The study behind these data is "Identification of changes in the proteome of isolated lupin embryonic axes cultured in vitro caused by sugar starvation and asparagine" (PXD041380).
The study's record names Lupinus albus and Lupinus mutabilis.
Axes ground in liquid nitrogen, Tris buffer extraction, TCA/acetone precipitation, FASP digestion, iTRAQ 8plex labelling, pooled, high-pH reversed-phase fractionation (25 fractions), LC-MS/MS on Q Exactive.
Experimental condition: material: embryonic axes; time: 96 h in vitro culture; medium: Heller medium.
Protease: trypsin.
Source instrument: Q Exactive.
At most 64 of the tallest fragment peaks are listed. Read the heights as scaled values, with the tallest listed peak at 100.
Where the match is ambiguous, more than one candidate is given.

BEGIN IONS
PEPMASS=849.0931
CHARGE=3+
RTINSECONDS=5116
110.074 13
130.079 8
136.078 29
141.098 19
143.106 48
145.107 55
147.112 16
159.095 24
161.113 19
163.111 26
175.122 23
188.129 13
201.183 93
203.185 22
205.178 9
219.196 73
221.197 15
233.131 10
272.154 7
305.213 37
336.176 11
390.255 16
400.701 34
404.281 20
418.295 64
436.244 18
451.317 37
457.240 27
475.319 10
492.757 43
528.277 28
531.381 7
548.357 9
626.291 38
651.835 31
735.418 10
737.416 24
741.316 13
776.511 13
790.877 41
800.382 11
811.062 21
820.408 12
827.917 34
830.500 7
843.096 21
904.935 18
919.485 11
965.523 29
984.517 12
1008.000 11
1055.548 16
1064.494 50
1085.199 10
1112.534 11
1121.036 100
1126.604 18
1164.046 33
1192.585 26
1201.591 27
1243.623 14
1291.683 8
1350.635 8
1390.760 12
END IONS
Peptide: [+304.2054]-IGFDLDYDEK[+304.2054]DSSYNR
Probability correct: 99%
Alternative assignments: n/a
Chemical formula: C98[13C]14H169N27[15N]2O38 | Precursor error: -0.7 ppm | Explained intensity: 28% | Bond coverage: 8 of 15 | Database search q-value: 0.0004 | Measured neutral mass: 2544.257 Da | Residues the ladder does not order: F3-D4, L5-D6, Y7-D8, E9-K10, S12-N15
Fragment ions: 136.08 is imm. Y; 175.12 is y1; 305.21 is whole tag; 418.30 is b1; 475.32 is b2; 626.29 is y5; 651.84 is y8 2+; 737.42 is b4; 741.32 is y6; 790.88 is y10 2+; 843.10 is prec-H2O 3+; 904.94 is y12 2+; 965.52 is b6; 1064.49 is y15 2+; 1243.62 is b8